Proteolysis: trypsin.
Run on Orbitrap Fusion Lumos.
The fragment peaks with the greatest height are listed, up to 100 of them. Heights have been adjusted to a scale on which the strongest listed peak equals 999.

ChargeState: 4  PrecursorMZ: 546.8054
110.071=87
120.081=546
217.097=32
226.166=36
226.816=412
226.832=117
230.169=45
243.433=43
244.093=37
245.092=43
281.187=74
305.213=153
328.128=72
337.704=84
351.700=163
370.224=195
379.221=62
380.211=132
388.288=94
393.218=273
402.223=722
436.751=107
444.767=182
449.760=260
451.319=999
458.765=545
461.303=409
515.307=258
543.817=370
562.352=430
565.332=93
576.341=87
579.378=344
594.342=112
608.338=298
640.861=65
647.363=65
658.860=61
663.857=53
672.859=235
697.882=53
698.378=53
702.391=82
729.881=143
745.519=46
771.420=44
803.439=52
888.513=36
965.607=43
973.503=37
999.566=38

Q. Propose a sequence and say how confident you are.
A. {"[+304.2071]-M[+15.9949]IHTLLGEENFQK[+304.2071]": "confident"}

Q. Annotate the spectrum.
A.
- y1, 451.319
- y1²⁺, 226.166
- y2, 579.378
- b2, 565.332
- b3, 702.391
- b3²⁺, 351.700
- b4, 803.439
- b4²⁺, 402.223
- b5²⁺, 458.765
- b6²⁺, 515.307
- b7²⁺, 543.817
- b8²⁺, 608.338
- b9²⁺, 672.859
- b10²⁺, 729.881
- y2-NH3, 562.352
- b4-H2O²⁺, 393.218
- b5-H2O²⁺, 449.760
- b6-CH4SO, 965.607
- b9-H2O²⁺, 663.857
- internal EN, 244.093
- H immonium, 110.071
- F immonium, 120.081
- cleaved tag, 305.213

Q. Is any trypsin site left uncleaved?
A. None.

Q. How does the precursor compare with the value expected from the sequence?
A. m/z (calc) = 546.8049; error = +0.9 ppm.

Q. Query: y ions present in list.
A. y1 and y2.

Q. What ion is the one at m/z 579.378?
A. The peak at m/z 579.378 belongs to y2, i.e. the last 2 residues (QK), charge 1+.